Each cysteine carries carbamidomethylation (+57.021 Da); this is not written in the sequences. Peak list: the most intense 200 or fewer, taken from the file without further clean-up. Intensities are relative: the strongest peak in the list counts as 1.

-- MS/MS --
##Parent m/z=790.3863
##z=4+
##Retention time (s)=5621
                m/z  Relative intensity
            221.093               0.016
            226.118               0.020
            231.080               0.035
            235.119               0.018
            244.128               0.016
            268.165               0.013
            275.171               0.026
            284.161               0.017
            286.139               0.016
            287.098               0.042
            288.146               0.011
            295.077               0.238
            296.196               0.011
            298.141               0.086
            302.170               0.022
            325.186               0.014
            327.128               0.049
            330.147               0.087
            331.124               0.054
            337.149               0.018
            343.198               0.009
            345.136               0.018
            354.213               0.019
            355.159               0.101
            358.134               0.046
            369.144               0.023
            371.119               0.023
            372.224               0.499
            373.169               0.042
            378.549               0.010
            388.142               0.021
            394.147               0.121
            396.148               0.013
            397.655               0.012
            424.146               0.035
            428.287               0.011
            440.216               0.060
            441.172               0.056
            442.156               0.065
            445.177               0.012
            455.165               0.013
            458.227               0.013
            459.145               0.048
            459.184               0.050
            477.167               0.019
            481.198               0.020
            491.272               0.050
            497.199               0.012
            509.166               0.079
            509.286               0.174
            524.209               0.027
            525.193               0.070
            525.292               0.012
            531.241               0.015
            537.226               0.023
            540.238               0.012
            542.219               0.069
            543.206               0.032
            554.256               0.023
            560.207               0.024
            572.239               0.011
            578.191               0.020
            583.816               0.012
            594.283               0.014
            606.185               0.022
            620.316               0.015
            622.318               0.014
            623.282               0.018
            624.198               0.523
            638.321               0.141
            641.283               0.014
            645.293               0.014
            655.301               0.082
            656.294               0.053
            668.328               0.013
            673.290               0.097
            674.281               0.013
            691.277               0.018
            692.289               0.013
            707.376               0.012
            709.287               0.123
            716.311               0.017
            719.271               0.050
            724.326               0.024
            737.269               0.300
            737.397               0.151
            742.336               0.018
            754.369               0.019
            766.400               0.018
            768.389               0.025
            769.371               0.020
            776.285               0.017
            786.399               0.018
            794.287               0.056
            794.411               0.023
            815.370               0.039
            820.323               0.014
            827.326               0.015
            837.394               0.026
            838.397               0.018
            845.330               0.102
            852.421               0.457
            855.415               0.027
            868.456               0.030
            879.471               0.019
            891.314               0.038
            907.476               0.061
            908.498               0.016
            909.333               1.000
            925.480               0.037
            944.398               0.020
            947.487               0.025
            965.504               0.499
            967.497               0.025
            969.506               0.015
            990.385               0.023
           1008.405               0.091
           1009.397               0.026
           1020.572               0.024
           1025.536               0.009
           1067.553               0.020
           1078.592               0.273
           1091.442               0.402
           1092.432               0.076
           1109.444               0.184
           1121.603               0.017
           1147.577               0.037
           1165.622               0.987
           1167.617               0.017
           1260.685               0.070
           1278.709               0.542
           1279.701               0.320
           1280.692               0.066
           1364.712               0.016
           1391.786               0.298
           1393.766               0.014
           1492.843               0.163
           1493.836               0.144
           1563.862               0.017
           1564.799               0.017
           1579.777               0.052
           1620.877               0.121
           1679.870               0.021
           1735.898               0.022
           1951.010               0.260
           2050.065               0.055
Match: M(+15.99)M(+15.99)VDDIGDVTVTNDGATILSLLDVEHPAGK
Posterior probability: 99%
Mods: oxidation on M1 and oxidation on M2
Formula: C133H220N34O50S2
Matched intensity: 80%
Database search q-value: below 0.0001
Protein's organism: Sordaria macrospora
Peak identities: 226.12 int(PAG); 231.08 b2-CH4SO+; 235.12 int(HP); 275.17 y3+; 284.16 int(TVT-H2O); 286.14 int(DIG); 287.10 int(NDG); 295.08 b2+; 302.17 int(TVT); 330.15 b3-CH4SO+; 331.12 int(TND); 343.20 int(GATI); 354.21 y4-H2O+; 358.13 int(NDGA); 372.22 y4+; 373.17 int(GDVT); 394.15 b3+; 445.18 b4-CH4SO+; 477.17 int(M(+15.99)VDD); 509.17 b4+; 509.29 y5+; 606.19 b5-H2O+; 620.32 y6-H2O+; 624.20 b5+; 638.32 y6+; 673.29 b6-CH4SO+; 709.29 a6+; 719.27 b6-H2O+; 737.27 b6+; 737.40 y7+; 776.29 b7-H2O+; 845.33 b8-CH4SO+; 852.42 y8+; 868.46 y17++; 891.31 b8-H2O+; 909.33 b8+; 925.48 y18++; 944.40 b9-CH4SO+; 947.49 y9-H2O+; 965.50 y9+; 967.50 y19-NH3++; 990.39 b9-H2O+; 1008.41 b9+; 1025.54 y20++; 1067.55 y21-NH3++; 1078.59 y10+; 1091.44 b10-H2O+; 1109.44 b10+; 1165.62 y11+; 1260.69 y12-H2O+; 1278.71 y12+; 1279.70 y12+ iso1; 1391.79 y13+; 1492.84 y14+; 1493.84 y14+ iso1; 1563.86 y15+; 1620.88 y16+; 1735.90 y17+; 1951.01 y19+; 2050.07 y20+

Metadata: This sample is of Sordaria macrospora origin. The sample: strain: R19027 (wild type); genotype: wild type; genome: PRJNA391581; material: mycelium; time: 7 days; medium: BMM liquid medium; method: trypsin digestion, pH 8. The peptides result from digestion with trypsin.